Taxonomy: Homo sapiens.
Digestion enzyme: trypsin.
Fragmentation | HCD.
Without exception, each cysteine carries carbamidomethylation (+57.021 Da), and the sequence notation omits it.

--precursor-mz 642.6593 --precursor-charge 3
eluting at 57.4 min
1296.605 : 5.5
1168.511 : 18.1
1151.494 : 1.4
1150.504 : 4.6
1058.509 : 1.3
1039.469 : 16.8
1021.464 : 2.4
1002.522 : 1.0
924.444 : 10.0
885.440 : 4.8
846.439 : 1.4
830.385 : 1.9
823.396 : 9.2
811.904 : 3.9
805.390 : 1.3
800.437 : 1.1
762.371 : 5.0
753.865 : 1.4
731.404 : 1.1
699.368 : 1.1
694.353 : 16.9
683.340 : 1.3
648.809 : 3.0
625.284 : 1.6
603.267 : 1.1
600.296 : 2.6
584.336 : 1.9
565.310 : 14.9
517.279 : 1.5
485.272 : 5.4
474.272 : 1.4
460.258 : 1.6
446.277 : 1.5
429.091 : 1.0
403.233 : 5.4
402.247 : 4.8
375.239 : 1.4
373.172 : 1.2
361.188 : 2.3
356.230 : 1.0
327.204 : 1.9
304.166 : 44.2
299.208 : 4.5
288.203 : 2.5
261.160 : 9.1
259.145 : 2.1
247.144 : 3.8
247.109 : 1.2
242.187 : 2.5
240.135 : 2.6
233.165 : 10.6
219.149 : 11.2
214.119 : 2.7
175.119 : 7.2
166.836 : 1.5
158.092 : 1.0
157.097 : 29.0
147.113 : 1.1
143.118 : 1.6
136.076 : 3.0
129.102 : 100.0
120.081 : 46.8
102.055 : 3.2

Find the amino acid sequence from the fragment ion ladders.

A neutral mass of 1924.956 Da follows from the precursor at m/z 642.6593 with charge 3+.

y series from the C-terminal end, starting value H2O + H+ (19.018):
y1 175.119: +156.101 = R
y2 288.203: +113.084 = L/I
y3 402.247: +114.044 = N
y4 565.310: +163.063 = Y
y5 694.353: +129.043 = E
y6 823.396: +129.043 = E
y7 924.444: +101.048 = T
y8 1039.469: +115.025 = D
y9 1168.511: +129.042 = E
y10 1296.605: +128.094 = K
Gap from the last y ion to MH+: 629.36 = a gap that this step does not resolve

b ions: N-terminus first, starting mass one proton (1.007):
b? 157.097: +156.090 = possibly R, or G + V (order not shown)
b? 304.166: +147.069 = F
b? 403.233: +99.067 = V
b? 460.258: +57.025 = G
b? 517.279: +57.021 = G
b? 1002.522: +485.243 = a gap that this step does not resolve

b 517.279 plus y 1296.605 differs from the neutral mass plus two protons by 113.09 = L/I

Sequence with mass gaps: <156.090>FVGGLKEDTEEYNLR. Read L as L or I.

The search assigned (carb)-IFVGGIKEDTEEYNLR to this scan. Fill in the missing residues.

- (carb)-I: calculated 156.090, observed 156.090
Peptide mass: 1924.953 Da (calculated).

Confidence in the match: 99%
Peak labels: {"a1": 129.102, "F immonium": 120.081, "b2": 304.166, "b1": 157.097, "y9": 1168.511, "y5": 694.353, "y8": 1039.469, "y4": 565.310, "int. FV-CO": 219.149, "y7": 924.444, "y6": 823.396, "y1": 175.119, "y10": 1296.605, "b3": 403.233, "y13(2+)": 762.371, "y3": 402.247, "y15(2+)": 885.440, "y9-H2O": 1150.504, "int. GIK": 299.208, "y14(2+)": 811.904, "int. FV": 247.144, "E immonium": 102.055, "y10(2+)": 648.809, "Y immonium": 136.076, "int. VGG": 214.119, "y2": 288.203, "int. IK": 242.187, "y8-H2O": 1021.464, "int. FVGG": 361.188, "int. VGGI": 327.204, "b4": 460.258, "b5": 517.279, "b13-H2O(2+)": 753.865, "y9-NH3": 1151.494, "a3": 375.239, "y6-H2O": 805.390, "int. KED": 373.172, "int. GGIK": 356.230, "b9": 1002.522, "y1-NH3": 158.092}